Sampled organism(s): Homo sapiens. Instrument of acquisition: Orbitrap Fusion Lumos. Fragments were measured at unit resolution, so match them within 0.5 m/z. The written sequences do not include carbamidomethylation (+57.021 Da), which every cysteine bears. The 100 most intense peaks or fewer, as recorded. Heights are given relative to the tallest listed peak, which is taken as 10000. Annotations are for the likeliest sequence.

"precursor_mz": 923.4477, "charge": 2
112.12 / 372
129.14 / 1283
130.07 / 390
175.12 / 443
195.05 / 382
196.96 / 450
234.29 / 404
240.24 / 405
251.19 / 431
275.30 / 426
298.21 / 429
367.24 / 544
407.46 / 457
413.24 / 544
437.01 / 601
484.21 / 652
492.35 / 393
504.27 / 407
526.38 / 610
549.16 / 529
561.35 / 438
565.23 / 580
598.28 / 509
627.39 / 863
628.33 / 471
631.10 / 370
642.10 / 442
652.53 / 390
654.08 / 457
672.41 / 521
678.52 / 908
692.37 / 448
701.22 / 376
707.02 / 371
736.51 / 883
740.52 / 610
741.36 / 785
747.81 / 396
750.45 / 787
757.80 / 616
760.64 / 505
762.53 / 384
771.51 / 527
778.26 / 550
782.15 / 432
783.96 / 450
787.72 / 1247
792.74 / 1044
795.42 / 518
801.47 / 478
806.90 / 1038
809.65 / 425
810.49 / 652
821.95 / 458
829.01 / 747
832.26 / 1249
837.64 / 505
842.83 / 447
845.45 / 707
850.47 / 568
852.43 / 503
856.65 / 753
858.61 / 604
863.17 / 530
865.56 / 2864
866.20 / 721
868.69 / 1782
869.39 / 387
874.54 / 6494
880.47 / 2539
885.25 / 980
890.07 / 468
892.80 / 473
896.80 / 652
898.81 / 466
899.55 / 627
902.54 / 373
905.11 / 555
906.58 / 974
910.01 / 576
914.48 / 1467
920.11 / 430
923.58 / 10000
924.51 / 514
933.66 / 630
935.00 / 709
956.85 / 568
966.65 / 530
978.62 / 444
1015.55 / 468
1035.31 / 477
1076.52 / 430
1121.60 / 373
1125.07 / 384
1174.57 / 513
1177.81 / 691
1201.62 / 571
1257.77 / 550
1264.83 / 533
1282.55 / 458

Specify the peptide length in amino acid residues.
It has 17 residues.

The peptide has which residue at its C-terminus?
Lysine (K)

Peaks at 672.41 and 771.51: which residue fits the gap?
Between the peaks lies a gap of 99.10, matching valine (V), for which the residue mass is 99.07.

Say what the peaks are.
874.54 [precursor-H3PO4 2+] | 868.69 [y8] | 914.48 [precursor-H2O 2+] | 129.14 [y1-H2O] | 787.72 [y14 2+] | 627.39 [b6] | 750.45 [b14 2+] | 1177.81 [b12-H3PO4] | 484.21 [y4] | 1201.62 [y11-H2O] | 1264.83 [b13-H3PO4] | 771.51 [y7] | 672.41 [y6] | 1174.57 [b11] | 801.47 [b16-H3PO4 2+] | 628.33 [b6 M+1] | 978.62 [b9] | 1076.52 [b11-H3PO4] | 234.29 [y2] | 1121.60 [y11-H3PO4]

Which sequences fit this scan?
SANPTRPSS(+79.97)PVTSHISK
Estimated probability: 85%
Alternative assignments: SANPTRPS(+79.97)SPVTSHISK, 10%
Too few site-determining ions to place the modification firmly.